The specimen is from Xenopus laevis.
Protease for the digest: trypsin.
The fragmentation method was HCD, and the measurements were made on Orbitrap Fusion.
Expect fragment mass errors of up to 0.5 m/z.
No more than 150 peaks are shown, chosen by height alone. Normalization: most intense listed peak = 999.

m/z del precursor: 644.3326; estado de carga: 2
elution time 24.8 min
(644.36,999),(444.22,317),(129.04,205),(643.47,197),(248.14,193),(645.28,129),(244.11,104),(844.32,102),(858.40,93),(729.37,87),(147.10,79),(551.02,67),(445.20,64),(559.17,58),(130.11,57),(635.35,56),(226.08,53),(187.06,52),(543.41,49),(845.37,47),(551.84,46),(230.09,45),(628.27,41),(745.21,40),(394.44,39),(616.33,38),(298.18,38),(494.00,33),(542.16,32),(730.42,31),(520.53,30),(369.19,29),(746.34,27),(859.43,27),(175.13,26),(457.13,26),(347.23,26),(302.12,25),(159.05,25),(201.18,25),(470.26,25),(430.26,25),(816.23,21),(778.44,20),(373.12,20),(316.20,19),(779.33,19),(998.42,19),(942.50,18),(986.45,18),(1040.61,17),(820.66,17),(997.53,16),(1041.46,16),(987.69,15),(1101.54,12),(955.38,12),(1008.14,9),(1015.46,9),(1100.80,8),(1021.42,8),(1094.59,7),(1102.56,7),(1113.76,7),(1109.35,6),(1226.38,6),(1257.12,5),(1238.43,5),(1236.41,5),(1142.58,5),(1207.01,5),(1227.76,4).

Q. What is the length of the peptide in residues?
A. 11 residues in total.

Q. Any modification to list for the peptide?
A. No reportable modification.

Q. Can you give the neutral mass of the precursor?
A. 1286.651 Da, the result of (m/z minus 1.00728) times 2.

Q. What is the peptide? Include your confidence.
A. ADDKEWVPVTK, probability 99%

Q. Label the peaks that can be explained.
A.
147.10 y1
248.14 y2
347.23 y3
444.22 y4
543.41 y5
729.37 y6
858.40 y7
986.45 y8
494.00 y8++
1101.54 y9
187.06 b2
302.12 b3
430.26 b4
559.17 b5
745.21 b6
373.12 b6++
844.32 b7
1040.61 b9
129.04 y1-H2O
230.09 y2-H2O
542.16 b5-NH3
635.35 parent-H2O++
445.20 y4 isotope
730.42 y6 isotope
845.37 b7 isotope
859.43 y7 isotope
1102.56 y9 isotope

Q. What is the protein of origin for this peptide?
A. Small ribosomal subunit protein uS5 (rps2.L, Q7T0R9), residues 42 to 52; the same sequence is also encoded elsewhere (other genes: 1).

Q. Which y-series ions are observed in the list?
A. y1, y2, y3, y4, y5, y6, y7, y8 and y9.